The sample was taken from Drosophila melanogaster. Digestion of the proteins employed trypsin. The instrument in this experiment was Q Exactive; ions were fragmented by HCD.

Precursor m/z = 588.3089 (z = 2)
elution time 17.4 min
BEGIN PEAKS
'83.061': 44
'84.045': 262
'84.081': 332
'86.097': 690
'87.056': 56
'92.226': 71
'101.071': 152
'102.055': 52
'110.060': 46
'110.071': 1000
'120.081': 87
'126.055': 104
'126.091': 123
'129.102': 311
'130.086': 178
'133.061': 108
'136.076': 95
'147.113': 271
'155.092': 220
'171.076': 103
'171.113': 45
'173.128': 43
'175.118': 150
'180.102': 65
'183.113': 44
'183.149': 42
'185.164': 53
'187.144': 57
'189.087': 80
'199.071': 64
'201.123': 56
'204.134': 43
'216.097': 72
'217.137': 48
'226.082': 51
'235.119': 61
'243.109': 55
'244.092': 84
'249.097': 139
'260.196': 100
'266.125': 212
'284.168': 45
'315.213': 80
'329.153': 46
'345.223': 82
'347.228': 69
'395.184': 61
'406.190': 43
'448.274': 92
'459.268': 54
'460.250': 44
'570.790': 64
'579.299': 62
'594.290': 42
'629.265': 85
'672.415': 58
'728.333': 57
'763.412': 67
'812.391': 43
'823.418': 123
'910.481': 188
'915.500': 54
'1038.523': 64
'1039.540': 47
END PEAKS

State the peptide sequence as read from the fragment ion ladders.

A precursor at m/z 588.3089 with charge 2+ means a neutral mass of 1174.603 Da.

The y ladder begins at 19.018 (water plus a proton) and is read from the C-terminus:
y1 147.113: +128.095 = K
y2 260.196: +113.083 = L/I
y3 347.228: +87.032 = S
y4 448.274: +101.046 = T
y 763.412: +315.138 = perhaps E + W (order unknown)
y 910.481: +147.069 = F
From the end of the y ladder to the whole peptide (MH+): 265.13 = perhaps H + Q (order unknown)

b ladder (N-terminus first), start = proton (1.007):
b2 266.125: +265.118 = perhaps H + Q (order unknown)
b 629.265: +363.140 = a stretch of undetermined residues
b 728.333: +99.068 = V

Joining the ladders at b 629.265 and y 763.412: 216.06 = perhaps D + T, or E + S (order unknown)

Reading, N- to C-terminus: [265.118]F[216.06]VTSLK (unresolved stretches are given as masses). I and L are not distinguished.

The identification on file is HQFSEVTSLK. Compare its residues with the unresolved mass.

265.118 = HQ (calculated 265.117)
216.06 = SE (calculated 216.075)
Peptide mass: 1174.598 Da (calculated).

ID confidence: 99%
Interpreted peaks:
ion	m/z
imm. E-H2O	84.045
imm. K-NH3	84.081
imm. L/I	86.097
imm. Q	101.071
imm. E	102.055
imm. H	110.071
imm. F	120.081
y1-H2O	129.102
y1-NH3	130.086
y1	147.113
int. TS-H2O	171.076
int. VT-CO	173.128
int. VT-H2O	183.113
int. TS	189.087
int. VT	201.123
b2-NH3	249.097
y2	260.196
b2	266.125
y3	347.228
b3-H2O	395.184
b7-H2O^2	406.190
y4	448.274
p-H2O^2	579.299
b5	629.265
b6	728.333
y7	763.412
y8	910.481